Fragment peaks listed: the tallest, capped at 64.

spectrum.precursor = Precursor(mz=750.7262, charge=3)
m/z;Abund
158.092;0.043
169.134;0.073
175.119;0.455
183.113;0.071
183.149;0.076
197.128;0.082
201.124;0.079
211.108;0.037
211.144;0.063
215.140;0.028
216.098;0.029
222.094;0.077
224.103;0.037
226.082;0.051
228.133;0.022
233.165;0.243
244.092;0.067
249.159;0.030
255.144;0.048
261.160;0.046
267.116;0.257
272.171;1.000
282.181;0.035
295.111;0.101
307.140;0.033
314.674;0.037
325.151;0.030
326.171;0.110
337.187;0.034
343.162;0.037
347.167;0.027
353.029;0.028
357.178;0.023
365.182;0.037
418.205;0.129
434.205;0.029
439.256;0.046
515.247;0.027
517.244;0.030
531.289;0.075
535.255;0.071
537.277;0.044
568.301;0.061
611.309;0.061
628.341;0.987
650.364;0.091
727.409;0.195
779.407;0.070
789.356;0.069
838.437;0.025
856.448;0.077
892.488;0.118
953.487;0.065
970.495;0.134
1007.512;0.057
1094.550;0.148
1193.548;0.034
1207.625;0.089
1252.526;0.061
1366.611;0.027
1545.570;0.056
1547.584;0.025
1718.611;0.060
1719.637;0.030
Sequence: EVGPSTPVEITGLNEVPLAGDR
Confidence in the match: 90%
Monoisotopic mass: 2249.1539 Da; Mass error: +1.3 ppm; Bond coverage: 8 of 21; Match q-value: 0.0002; From protein: Translation initiation factor IF-2 (infB, A0A0B6AWK9); Position in protein: 354-375; Precursor neutral mass: 2249.157 Da; Order not shown by the fragments: E1-L13, G20-D21
Fragment matches:
| m/z | ion |
|---|---|
| 175.119 | y1 |
| 347.167 | y3 |
| 418.205 | y4 |
| 531.289 | y5 |
| 628.341 | y6 |
| 314.674 | y6++ |
| 727.409 | y7 |
| 856.448 | y8 |
| 970.495 | y9 |
| 158.092 | y1-NH3 |
| 611.309 | y6-NH3 |
| 838.437 | y8-H2O |
| 211.108 | b2-H2O |
| 365.182 | b4-H2O |
| 201.124 | a2 |
| 244.092 | internal AGD |
| 282.181 | internal PLA |
| 325.151 | internal NEV-H2O |
| 326.171 | internal PVE |
| 343.162 | internal NEV |
| 357.178 | internal LNE |
| 439.256 | internal PVEI |

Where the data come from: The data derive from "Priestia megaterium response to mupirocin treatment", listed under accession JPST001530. The sample was prepared from Priestia megaterium NBRC 15308 = ATCC 14581. Conditions of this sample: strain: NBRC 15308 (ATCC 14581). Proteins were cut into peptides with trypsin. Acquired on Q Exactive.